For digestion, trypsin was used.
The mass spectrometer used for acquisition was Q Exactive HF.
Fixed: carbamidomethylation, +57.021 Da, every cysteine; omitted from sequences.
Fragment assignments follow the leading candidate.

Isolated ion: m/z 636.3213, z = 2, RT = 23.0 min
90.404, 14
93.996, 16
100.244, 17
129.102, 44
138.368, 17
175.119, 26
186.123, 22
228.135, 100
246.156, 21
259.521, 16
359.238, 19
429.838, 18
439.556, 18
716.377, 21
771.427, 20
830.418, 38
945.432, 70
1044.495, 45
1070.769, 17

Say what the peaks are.
175.12 y1 +R | 246.16 y2 +A | 359.24 y3 +I | 716.38 y6 +NQD | 830.42 y7 +N | 945.43 y8 +D | 1044.50 y9 +V | 228.14 b2 +IN

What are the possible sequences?
INVDNNQDIAR
Certainty: 99%
Alternative assignments: -